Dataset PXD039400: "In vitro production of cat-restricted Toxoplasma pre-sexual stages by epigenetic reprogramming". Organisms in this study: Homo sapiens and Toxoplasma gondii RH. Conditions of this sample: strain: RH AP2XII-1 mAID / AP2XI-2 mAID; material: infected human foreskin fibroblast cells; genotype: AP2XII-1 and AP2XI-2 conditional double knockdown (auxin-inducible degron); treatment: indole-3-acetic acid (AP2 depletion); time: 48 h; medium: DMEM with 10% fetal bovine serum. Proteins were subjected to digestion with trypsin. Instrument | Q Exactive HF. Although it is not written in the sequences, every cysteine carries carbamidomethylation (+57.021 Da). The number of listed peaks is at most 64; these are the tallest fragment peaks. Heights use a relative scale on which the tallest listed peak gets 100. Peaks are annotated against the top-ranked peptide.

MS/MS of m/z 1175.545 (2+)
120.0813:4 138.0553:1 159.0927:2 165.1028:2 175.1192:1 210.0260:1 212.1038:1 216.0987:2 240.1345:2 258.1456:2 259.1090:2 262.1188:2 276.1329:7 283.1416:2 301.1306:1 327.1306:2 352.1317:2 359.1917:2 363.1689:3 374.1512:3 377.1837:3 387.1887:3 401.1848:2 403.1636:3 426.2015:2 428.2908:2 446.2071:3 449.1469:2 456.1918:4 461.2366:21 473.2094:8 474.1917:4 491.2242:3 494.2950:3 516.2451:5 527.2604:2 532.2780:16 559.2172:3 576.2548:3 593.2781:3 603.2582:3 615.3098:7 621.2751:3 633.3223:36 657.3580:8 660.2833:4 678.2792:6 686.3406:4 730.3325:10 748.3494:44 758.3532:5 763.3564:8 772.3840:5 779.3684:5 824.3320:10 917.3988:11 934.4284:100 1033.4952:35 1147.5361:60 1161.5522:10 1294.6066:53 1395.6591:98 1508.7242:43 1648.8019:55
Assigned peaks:
* 120.08 = immonium F
* 159.09 = immonium W
* 216.10 = TN internal
* 258.15 = y2-18
* 259.11 = b2-17
* 262.12 = NF internal
* 276.13 = b2
* 352.13 = FGM(ox) internal
* 363.17 = TNF internal
* 377.18 = b3
* 387.19 = y3-17
* 401.18 = VWD internal
* 403.16 = WDT internal
* 461.24 = y4
* 473.21 = b4-18
* 491.22 = b4
* 532.28 = y5
* 615.31 = y6-18
* 621.28 = b5-17
* 633.32 = y6
* 730.33 = y7-18
* 748.35 = y7
* 824.33 = b7-18
* 917.40 = y8-17
* 934.43 = y8
* 1033.50 = y9
* 1147.54 = y10
* 1294.61 = y11
* 1395.66 = y12
* 1508.72 = y13
* 1648.80 = y15-64
Matches:
* FQTNFGM(ox)ITFNVWDTAGQEK (99%)
Bond coverage: 13 of 19
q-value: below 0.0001
Measured neutral mass: 2349.075 Da
Order taken from the database: F1-Q2, F5-M7, G17-K20